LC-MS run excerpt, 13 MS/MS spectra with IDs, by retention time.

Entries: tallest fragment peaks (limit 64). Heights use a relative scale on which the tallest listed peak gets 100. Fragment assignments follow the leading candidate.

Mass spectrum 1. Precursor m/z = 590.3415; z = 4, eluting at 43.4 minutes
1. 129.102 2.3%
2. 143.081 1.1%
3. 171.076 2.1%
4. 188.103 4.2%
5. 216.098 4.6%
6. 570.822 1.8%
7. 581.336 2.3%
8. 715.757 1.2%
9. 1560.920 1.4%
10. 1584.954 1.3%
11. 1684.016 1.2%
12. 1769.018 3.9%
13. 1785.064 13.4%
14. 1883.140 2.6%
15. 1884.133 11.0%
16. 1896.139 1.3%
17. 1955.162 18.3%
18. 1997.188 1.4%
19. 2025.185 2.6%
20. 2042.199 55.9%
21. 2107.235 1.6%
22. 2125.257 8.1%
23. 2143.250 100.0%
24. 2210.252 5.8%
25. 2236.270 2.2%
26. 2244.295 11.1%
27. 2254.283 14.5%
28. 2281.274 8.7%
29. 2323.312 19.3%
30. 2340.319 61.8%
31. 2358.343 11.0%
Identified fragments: {"1584.954": "y13", "1684.016": "y14", "1785.064": "y15", "1884.133": "y16", "1955.162": "y17", "2042.199": "y18", "2143.250": "y19", "2244.295": "y20", "216.098": "b2", "2025.185": "y18-NH3", "188.103": "a2", "2358.343": "p"}
Sequence: NTTSAVTVKSAIRRLKELKDQ [fairly confident]

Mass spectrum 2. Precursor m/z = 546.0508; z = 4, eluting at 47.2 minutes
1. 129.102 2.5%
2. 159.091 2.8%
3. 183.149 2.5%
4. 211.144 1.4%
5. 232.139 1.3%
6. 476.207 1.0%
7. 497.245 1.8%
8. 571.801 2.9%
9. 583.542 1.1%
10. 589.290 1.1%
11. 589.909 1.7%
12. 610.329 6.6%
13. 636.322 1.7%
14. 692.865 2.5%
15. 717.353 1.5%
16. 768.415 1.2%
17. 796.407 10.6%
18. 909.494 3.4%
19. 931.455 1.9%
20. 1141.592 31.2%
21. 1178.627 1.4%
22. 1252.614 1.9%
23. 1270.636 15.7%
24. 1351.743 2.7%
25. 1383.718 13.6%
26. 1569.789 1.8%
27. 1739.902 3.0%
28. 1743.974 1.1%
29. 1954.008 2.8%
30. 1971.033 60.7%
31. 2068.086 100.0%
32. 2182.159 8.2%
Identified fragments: {"232.139": "y2", "476.207": "y4", "589.290": "y5", "717.353": "y6", "1971.033": "y17", "2068.086": "y18", "211.144": "b2", "1954.008": "y17-NH3", "909.494": "b16-NH3++", "183.149": "a2"}
Sequence: IPPDQQRLIFAGKQLEDGR [fairly confident]

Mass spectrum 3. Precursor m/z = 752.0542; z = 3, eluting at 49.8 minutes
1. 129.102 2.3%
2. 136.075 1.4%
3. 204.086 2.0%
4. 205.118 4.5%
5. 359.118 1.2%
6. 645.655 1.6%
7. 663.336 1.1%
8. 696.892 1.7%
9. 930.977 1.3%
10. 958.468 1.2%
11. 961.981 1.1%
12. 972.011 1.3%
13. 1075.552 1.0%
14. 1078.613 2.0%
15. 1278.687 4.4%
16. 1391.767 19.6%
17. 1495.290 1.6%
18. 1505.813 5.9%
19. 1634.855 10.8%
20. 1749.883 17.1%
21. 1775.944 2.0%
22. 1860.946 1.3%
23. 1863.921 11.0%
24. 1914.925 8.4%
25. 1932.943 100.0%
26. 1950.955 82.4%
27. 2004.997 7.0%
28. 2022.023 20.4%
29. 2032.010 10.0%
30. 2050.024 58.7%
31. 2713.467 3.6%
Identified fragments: {"205.118": "y2", "1078.613": "b9", "1278.687": "b11", "1391.767": "b12", "1505.813": "b13", "1634.855": "b14", "1749.883": "b15", "1863.921": "b16", "1950.955": "b17", "2050.024": "b18", "1932.943": "b17-H2O", "2032.010": "b18-H2O", "2022.023": "a18", "359.118": "int. NED"}
Sequence: NRPNRLIVDEAINEDNSVVS [fairly confident]
Protein: Transitional endoplasmic reticulum ATPase (VCP, Q3ZBT1)

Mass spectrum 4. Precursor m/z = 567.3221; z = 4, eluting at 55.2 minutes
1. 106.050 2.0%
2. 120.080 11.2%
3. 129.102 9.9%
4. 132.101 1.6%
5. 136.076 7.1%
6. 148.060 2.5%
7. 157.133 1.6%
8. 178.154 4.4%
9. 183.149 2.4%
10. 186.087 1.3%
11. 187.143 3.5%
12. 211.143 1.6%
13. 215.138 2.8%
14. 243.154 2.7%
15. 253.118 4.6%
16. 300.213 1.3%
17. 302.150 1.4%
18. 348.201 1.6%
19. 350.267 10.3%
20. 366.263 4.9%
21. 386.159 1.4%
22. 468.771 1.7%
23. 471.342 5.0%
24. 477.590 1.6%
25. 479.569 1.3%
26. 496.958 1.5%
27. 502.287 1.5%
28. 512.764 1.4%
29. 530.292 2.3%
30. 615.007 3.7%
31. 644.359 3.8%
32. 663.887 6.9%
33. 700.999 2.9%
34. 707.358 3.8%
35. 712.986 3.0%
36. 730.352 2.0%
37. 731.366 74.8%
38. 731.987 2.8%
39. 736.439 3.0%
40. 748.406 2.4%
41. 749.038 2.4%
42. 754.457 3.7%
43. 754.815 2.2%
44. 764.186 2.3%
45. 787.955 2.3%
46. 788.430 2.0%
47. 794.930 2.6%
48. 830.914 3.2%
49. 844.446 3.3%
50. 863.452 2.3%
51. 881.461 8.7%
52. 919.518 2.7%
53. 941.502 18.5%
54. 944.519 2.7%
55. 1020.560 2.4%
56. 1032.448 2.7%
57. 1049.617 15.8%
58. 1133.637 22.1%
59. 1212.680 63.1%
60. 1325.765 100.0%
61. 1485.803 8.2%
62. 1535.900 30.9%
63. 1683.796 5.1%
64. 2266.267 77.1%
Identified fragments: {"731.366": "y6", "844.446": "y7", "941.502": "y8", "348.201": "b6++", "468.771": "b8++", "1049.617": "b9", "1212.680": "b10", "1325.765": "b11", "1535.900": "b13", "1133.637": "p++", "2266.267": "p", "183.149": "int. IP-CO", "211.143": "int. IP", "136.076": "immonium Y"}
Sequence: RPGRLDQLIYIPLPDEKSR [fairly confident]
Protein: Transitional endoplasmic reticulum ATPase (VCP, Q3ZBT1)

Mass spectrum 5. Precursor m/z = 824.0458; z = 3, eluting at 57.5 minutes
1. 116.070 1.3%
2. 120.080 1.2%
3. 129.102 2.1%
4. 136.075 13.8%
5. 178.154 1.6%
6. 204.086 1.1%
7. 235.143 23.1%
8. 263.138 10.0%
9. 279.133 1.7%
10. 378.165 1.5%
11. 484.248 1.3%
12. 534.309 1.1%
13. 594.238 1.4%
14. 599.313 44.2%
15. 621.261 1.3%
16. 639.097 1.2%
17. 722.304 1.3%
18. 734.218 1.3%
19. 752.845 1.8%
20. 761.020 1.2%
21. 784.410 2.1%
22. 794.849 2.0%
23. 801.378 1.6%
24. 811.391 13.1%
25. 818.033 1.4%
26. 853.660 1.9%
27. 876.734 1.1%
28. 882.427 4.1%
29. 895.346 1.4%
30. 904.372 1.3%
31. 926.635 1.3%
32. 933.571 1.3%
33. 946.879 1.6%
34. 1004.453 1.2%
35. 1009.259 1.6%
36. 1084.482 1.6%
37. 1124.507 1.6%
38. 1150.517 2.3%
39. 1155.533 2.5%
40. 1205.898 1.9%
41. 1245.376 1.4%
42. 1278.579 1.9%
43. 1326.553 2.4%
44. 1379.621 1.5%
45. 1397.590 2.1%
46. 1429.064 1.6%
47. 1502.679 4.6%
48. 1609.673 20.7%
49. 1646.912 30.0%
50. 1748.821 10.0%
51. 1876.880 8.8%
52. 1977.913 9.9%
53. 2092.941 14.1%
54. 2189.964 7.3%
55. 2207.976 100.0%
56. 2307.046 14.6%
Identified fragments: {"116.070": "y1", "599.313": "y5", "811.391": "y7", "882.427": "y8", "1084.482": "y10", "1502.679": "y13", "801.378": "y14++", "1748.821": "y15", "1876.880": "y16", "1977.913": "y17", "2092.941": "y18", "2207.976": "y19", "2307.046": "y20", "263.138": "b2", "378.165": "b3", "594.238": "b5", "722.304": "b6", "794.849": "b13++", "484.248": "y4-H2O", "2189.964": "y19-H2O", "235.143": "a2", "818.033": "p-H2O+++", "120.080": "immonium F", "136.075": "immonium Y"}
Sequence: YVDDTQFVRFDSDAPDPRTEP [confident]

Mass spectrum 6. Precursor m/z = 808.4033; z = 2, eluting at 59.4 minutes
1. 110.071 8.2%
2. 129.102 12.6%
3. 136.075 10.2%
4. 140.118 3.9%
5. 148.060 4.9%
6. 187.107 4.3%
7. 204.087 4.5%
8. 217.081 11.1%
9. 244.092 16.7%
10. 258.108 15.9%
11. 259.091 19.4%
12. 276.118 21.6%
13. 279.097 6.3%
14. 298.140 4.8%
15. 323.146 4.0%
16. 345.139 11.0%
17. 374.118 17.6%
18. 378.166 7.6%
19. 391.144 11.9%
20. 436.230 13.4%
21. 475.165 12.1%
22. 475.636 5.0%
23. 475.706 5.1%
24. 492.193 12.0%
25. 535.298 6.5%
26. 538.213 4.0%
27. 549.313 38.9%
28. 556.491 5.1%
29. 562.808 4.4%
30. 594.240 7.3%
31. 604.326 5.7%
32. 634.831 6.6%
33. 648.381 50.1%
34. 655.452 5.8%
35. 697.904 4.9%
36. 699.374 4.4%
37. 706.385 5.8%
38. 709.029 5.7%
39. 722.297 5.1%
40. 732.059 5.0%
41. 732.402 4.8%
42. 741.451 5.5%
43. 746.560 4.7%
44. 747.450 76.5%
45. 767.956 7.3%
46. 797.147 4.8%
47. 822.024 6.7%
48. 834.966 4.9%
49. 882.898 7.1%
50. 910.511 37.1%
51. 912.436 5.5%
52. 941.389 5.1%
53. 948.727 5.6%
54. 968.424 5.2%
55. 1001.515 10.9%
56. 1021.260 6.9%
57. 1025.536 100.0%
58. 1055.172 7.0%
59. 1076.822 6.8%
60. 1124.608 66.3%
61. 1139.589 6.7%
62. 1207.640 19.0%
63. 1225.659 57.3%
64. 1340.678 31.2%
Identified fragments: {"148.060": "y1", "276.118": "y2", "391.144": "y3", "492.193": "y4", "968.424": "y8", "323.146": "b4", "436.230": "b5", "549.313": "b6", "648.381": "b7", "747.450": "b8", "910.511": "b9", "1025.536": "b10", "1124.608": "b11", "562.808": "b11++", "1225.659": "b12", "1340.678": "b13", "258.108": "y2-H2O", "259.091": "y2-NH3", "374.118": "y3-NH3", "475.165": "y4-NH3", "1207.640": "b12-H2O", "604.326": "b12-H2O++", "217.081": "int. TD", "244.092": "int. DQ", "279.097": "int. YD", "345.139": "int. TDQ", "378.166": "int. VYD", "110.071": "immonium H", "136.075": "immonium Y"}
Sequence: GAHGIIVVYDVTDQE [confident]

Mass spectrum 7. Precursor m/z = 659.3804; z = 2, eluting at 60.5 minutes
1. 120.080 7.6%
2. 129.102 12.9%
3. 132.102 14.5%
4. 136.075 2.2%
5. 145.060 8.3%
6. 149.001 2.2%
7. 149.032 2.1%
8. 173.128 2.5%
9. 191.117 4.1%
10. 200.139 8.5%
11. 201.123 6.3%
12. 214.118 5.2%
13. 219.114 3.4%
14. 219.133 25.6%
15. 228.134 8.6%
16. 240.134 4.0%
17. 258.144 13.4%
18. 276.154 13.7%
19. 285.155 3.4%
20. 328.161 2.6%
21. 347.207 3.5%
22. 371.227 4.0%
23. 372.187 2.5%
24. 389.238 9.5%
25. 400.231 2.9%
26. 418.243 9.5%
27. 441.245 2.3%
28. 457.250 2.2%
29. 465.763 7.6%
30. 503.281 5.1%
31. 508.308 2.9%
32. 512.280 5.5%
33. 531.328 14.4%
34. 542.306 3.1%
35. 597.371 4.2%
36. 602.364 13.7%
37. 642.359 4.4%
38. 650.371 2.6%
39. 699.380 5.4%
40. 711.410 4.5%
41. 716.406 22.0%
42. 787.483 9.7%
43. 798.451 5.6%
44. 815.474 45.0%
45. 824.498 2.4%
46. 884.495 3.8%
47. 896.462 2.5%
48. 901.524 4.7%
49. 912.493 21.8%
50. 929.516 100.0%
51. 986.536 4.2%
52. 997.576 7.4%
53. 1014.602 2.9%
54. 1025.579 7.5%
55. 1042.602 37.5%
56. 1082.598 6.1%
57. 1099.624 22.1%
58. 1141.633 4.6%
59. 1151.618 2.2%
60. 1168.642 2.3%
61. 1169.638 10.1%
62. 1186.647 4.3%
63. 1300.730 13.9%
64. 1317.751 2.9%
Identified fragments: {"132.102": "y1", "219.133": "y2", "276.154": "y3", "389.238": "y4", "503.281": "y5", "219.114": "b2", "347.207": "b3", "418.243": "b4", "531.328": "b5", "602.364": "b6", "716.406": "b7", "815.474": "b8", "929.516": "b9", "1042.602": "b10", "1099.624": "b11", "1186.647": "b12", "201.123": "y2-H2O", "258.144": "y3-H2O", "371.227": "y4-H2O", "400.231": "b4-H2O", "699.380": "b7-NH3", "798.451": "b8-NH3", "912.493": "b9-NH3", "1025.579": "b10-NH3", "1082.598": "b11-NH3", "1168.642": "b12-H2O", "191.117": "a2", "787.483": "a8", "901.524": "a9", "1014.602": "a10", "650.371": "p-H2O++", "1317.751": "p", "145.060": "int. GS", "200.139": "int. AK", "214.118": "int. NV", "228.134": "int. NI", "285.155": "int. ANV", "328.161": "int. NVN", "372.187": "int. NIGS", "441.245": "int. NVNI", "120.080": "immonium F"}
Sequence: FAKALANVNIGSL [confident]

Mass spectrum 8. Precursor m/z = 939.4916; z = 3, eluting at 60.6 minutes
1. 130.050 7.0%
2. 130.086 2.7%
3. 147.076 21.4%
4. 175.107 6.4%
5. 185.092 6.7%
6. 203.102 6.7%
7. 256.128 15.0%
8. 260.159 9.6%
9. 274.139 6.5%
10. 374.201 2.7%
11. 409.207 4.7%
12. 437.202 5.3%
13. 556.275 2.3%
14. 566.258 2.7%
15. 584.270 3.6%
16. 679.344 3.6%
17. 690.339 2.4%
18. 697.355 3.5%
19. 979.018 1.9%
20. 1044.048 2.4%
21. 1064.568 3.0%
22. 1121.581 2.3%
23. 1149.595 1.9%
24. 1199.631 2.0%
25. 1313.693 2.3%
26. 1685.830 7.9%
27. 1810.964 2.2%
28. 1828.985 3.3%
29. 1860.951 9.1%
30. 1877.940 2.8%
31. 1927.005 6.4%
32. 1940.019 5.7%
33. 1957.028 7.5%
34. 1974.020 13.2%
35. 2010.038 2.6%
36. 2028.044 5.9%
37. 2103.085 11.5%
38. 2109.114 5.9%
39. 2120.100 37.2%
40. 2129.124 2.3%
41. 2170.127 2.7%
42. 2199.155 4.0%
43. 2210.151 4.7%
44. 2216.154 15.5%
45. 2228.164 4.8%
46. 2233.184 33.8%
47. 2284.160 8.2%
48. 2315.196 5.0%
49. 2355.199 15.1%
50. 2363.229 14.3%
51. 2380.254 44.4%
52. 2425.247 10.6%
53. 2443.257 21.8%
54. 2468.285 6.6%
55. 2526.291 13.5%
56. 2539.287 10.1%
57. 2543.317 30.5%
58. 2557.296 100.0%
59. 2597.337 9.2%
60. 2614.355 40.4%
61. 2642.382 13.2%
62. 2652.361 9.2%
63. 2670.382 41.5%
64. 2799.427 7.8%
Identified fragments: {"147.076": "y1", "260.159": "y2", "374.201": "y3", "690.339": "y6", "1828.985": "y16", "1957.028": "y17", "979.018": "y17++", "2120.100": "y18", "2233.184": "y19", "2380.254": "y20", "2543.317": "y21", "2614.355": "y22", "203.102": "b2", "274.139": "b3", "437.202": "b4", "584.270": "b5", "697.355": "b6", "1685.830": "b14", "1927.005": "b16", "2028.044": "b17", "2228.164": "b19", "2315.196": "b20", "2443.257": "b21", "2557.296": "b22", "2670.382": "b23", "130.050": "y1-NH3", "1810.964": "y16-H2O", "1940.019": "y17-NH3", "2103.085": "y18-NH3", "2216.154": "y19-NH3", "2363.229": "y20-NH3", "2526.291": "y21-NH3", "2597.337": "y22-NH3", "185.092": "b2-H2O", "256.128": "b3-H2O", "566.258": "b5-H2O", "679.344": "b6-H2O", "2010.038": "b17-H2O", "2109.114": "b18-H2O", "2210.151": "b19-H2O", "1149.595": "b20-NH3++", "2425.247": "b21-H2O", "2539.287": "b22-H2O", "2652.361": "b23-H2O", "175.107": "a2", "409.207": "a4", "556.275": "a5", "2642.382": "a23"}
Sequence: TTAYFLYQQQGRLDKLTVTSQNLQ [confident]

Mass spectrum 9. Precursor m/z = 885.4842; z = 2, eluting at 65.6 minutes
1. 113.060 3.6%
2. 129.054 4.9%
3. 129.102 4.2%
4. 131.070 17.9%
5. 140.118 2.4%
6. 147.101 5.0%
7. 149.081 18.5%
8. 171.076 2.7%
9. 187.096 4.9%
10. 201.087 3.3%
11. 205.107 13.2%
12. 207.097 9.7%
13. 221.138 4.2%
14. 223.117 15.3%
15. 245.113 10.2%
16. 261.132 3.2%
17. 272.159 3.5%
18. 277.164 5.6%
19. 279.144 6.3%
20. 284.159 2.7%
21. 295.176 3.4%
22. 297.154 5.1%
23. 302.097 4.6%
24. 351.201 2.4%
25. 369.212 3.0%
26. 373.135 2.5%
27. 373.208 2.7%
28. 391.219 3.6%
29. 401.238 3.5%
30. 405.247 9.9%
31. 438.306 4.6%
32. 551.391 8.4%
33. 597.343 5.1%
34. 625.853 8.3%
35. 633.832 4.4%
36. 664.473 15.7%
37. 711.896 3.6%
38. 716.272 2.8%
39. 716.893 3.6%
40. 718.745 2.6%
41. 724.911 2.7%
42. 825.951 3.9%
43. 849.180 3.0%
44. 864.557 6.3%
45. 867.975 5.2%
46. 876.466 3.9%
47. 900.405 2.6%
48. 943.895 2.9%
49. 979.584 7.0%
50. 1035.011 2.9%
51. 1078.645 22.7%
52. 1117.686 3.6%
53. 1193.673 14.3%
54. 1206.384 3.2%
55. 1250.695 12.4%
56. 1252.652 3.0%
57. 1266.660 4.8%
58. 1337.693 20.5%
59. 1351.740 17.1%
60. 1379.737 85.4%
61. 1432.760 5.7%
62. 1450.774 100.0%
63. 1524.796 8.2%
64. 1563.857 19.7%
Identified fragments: {"207.097": "y2", "391.219": "y4", "438.306": "b4", "551.391": "b5", "664.473": "b6", "864.557": "b8", "979.584": "b9", "1078.645": "b10", "1193.673": "b11", "597.343": "b11++", "1250.695": "b12", "625.853": "b12++", "1379.737": "b13", "1450.774": "b14", "1563.857": "b15", "825.951": "b16++", "373.208": "y4-H2O", "1432.760": "b14-H2O", "716.893": "b14-H2O++", "1351.740": "a13", "876.466": "p-H2O++", "201.087": "int. AE", "272.159": "int. ALS", "302.097": "int. DGE", "373.135": "int. DGEA"}
Sequence: KPLVIIAEDVDGEALST [confident]
Protein: 60 kDa heat shock protein, mitochondrial (HSPD1, P31081)

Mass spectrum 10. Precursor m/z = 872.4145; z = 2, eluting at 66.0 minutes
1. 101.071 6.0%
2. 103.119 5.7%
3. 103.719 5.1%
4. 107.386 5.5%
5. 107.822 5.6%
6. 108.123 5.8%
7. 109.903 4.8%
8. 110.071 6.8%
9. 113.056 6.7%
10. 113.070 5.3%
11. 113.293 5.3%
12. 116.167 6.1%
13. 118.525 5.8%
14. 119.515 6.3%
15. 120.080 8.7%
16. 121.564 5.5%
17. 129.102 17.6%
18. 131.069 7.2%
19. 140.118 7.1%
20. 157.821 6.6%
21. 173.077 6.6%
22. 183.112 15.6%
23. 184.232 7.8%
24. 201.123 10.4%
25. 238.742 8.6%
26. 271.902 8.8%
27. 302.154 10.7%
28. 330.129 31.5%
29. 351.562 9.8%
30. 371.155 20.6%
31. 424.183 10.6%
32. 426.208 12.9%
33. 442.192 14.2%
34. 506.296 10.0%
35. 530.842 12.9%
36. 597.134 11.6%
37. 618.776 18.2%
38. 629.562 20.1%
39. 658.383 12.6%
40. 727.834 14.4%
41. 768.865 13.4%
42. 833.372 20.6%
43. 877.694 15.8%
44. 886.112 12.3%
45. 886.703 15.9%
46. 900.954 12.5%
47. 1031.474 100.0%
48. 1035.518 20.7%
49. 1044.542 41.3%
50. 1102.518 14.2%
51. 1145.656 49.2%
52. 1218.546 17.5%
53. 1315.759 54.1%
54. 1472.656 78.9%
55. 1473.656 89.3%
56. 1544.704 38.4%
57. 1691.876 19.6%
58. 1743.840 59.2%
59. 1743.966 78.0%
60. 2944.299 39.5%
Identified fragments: {"426.208": "y4", "1031.474": "y9", "1102.518": "y10", "1472.656": "y14", "201.123": "b2", "727.834": "y14-H2O++", "183.112": "b2-H2O", "371.155": "int. PSAD", "442.192": "int. PSADA", "110.071": "immonium H", "120.080": "immonium F", "1473.656": "y14 iso1"}
Sequence: ISAPSADAPMFVMGVNH [fairly confident]

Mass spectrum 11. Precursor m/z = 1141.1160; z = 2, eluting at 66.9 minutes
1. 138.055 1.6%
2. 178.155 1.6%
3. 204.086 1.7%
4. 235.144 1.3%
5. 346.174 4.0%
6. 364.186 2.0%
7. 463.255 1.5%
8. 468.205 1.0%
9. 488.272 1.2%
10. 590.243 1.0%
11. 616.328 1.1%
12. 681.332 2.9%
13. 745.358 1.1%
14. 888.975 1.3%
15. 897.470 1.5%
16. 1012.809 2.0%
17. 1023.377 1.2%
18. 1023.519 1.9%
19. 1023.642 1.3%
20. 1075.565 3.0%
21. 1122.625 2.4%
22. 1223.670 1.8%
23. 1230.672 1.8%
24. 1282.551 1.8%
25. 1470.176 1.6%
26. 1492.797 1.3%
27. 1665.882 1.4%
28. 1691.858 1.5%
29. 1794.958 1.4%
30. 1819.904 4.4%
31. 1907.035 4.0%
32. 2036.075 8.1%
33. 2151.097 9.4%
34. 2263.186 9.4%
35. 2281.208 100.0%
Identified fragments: {"488.272": "y4", "616.328": "y5", "681.332": "b6", "1122.625": "b10", "1223.670": "b11", "1665.882": "b15", "897.470": "b16++", "1907.035": "b17", "2036.075": "b18", "1075.565": "b19++", "888.975": "b16-NH3++", "2281.208": "p"}
Sequence: (pyro)-QQGRLDKLTVTSQNLQLENL [fairly confident]
Another precursor seems to contribute: VTYVPVTTFKDLQTVNVDEN (2+), giving b3 364.186, b4 463.255, y5 590.243, b13 1492.797, y16 1819.904

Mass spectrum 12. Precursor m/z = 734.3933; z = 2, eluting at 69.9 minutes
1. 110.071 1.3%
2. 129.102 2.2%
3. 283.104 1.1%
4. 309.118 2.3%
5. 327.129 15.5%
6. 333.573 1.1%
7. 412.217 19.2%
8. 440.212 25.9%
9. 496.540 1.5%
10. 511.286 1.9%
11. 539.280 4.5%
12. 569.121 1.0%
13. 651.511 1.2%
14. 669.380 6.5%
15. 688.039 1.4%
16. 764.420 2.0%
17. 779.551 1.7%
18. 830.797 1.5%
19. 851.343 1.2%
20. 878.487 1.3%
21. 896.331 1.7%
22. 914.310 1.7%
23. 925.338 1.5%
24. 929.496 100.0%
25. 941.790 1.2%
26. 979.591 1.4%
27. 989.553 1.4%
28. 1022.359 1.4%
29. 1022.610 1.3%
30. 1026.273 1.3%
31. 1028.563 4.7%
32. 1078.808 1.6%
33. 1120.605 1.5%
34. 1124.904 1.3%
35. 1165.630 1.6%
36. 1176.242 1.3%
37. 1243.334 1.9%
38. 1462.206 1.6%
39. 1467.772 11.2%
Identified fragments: {"669.380": "y5", "929.496": "y7", "1028.563": "y8", "327.129": "b3", "440.212": "b4", "539.280": "b5", "1165.630": "b10", "309.118": "b3-H2O", "412.217": "a4", "511.286": "a5", "1467.772": "p", "764.420": "int. PYPRIH", "110.071": "immonium H"}
Sequence: (pyro)-QTNLVPYPRIHF [fairly confident]

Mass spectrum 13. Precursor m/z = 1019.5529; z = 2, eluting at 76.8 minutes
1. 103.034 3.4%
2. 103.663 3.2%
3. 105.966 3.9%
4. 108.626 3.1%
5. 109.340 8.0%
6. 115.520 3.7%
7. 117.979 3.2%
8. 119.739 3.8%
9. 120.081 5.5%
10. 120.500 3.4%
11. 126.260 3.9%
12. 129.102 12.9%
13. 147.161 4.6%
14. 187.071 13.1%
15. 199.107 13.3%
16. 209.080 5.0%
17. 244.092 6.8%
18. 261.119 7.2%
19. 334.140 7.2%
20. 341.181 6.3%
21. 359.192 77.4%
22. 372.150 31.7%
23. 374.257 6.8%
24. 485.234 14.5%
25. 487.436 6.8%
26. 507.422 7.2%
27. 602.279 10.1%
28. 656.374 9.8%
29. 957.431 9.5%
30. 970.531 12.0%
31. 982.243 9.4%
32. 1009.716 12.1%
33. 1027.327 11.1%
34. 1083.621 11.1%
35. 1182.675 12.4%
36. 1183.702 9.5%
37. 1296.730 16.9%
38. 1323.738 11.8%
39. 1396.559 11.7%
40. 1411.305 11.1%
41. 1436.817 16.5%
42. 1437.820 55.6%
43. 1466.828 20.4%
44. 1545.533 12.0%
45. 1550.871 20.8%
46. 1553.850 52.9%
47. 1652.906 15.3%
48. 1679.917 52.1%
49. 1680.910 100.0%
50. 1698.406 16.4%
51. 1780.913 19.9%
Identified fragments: {"359.192": "y4", "602.279": "y6", "970.531": "y9", "1083.621": "y10", "1182.675": "y11", "1296.730": "y12", "1466.828": "y14", "1553.850": "y15", "187.071": "b2", "244.092": "b3", "372.150": "b4", "485.234": "b5", "1323.738": "b13", "1436.817": "b14", "1550.871": "b15", "1679.917": "b16", "341.181": "y4-H2O", "199.107": "int. PT", "1680.910": "b16 iso1"}
Sequence: DAGQISGLNVLRVINEPTAA [confident]
Protein: Stress-70 protein, mitochondrial (HSPA9, Q3ZCH0)

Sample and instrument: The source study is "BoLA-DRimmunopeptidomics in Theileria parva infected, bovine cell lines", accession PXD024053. The analysed material came from Bos taurus. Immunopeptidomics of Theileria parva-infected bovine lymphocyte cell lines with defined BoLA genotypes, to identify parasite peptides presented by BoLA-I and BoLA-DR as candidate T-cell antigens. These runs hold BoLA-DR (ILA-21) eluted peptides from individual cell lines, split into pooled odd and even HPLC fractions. Take into account that no protease digestion was applied to these peptides.